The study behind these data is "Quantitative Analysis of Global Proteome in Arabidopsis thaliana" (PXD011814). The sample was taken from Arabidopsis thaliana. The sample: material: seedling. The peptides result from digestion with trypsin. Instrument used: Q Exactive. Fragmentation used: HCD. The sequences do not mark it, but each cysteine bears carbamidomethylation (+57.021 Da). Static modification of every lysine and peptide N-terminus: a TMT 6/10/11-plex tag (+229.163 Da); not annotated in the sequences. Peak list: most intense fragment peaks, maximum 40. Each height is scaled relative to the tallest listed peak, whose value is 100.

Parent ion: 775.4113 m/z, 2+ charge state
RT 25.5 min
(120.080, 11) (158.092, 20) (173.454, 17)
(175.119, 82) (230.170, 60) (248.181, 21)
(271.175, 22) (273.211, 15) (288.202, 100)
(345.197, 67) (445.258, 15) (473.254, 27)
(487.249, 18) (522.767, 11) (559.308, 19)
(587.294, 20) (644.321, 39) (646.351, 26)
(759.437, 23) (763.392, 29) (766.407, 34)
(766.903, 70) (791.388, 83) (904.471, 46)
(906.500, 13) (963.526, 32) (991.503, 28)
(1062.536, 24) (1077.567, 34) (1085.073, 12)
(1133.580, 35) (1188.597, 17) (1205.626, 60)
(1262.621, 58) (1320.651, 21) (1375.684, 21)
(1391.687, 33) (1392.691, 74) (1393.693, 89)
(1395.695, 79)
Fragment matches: y1 +R = 175.119, y2 +L = 288.202, y6 = 646.351, y7 +I = 759.437, y8 +F = 906.500, y9 +G = 963.526, y10 +N = 1077.567, y11 +Q = 1205.626, b1 +D = 345.197, b2 +Q = 473.254, b3 +N = 587.294, b4 +G = 644.321, b5 +F = 791.388, b6 +I = 904.471, b7 +S = 991.503, b8 +A = 1062.536, b9 +A = 1133.580, b10 +E = 1262.621, y1-NH3 = 158.092, y2-NH3 = 271.175, y11-NH3 = 1188.597, a2 = 445.258, a3 = 559.308, a5 = 763.392, precursor-H2O^2 = 766.407, precursor-NH3^2 = 766.903, imm. F = 120.080, tag ion = 230.170
Matches:
1. DQNGFISAAELR	99%
Modifications: only the fixed ones
Elemental formula: C64[13C]4H109N18[15N]O22
Theoretical neutral mass: 1548.8099 Da
Mass error: -1.2 ppm
Matched intensity: 73%
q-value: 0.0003
Neutral mass: 1548.808 Da